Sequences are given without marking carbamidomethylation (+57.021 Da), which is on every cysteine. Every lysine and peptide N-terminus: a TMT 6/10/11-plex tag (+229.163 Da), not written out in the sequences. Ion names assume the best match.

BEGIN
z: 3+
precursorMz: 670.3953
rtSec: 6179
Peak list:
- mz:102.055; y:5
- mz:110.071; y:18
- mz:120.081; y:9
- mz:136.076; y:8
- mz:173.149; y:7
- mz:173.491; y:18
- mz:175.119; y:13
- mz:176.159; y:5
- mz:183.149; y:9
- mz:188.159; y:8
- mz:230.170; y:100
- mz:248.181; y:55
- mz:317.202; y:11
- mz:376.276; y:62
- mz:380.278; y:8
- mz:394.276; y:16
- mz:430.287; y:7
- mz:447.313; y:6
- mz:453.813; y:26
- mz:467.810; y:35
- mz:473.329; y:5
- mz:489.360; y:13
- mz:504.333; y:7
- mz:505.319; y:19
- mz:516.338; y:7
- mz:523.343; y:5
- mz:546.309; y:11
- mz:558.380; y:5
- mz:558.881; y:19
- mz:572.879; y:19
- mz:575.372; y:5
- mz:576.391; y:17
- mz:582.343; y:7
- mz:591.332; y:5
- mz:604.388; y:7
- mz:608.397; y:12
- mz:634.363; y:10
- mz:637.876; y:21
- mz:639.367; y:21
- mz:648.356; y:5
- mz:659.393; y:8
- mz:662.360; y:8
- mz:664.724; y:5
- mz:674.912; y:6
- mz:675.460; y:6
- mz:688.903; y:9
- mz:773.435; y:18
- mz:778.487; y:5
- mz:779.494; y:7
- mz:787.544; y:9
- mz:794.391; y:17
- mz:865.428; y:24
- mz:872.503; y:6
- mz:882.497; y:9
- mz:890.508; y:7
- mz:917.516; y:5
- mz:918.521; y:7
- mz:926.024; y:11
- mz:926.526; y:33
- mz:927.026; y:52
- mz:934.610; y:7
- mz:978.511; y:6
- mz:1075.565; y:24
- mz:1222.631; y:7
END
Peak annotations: y1 +K = 376.276, y2 +E = 505.319, y3 +E = 634.363, y4 +C = 794.391, y5 +A = 865.428, y6 +L = 978.511, y7 +P = 1075.565, y8 +F = 1222.631, b1 +S = 317.202, b2 +L = 430.287, b3 +K = 787.544, b3²⁺ = 394.276, b4 +F = 934.610, b4²⁺ = 467.810, b5²⁺ +P = 516.338, b6²⁺ +L = 572.879, b7²⁺ +A = 608.397, prec-NH3³⁺ = 664.724, E immonium = 102.055, F immonium = 120.081, intact tag = 230.170
ID: SLKFPLACEEK, probability 0.99
PTMs: only the fixed ones
Calculated mass: 2008.1636 Da
Precursor mass error: +0.2 ppm
Intensity explained: 44%
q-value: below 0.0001
Order not fixed by the main ion series: none

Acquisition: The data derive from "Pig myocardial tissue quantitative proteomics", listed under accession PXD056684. The sample was obtained from Sus scrofa domesticus. Experimental condition: strain: Large White; material: myocardial tissue. The sample was digested using trypsin. Fragmentation by HCD; spectra measured on Orbitrap Fusion.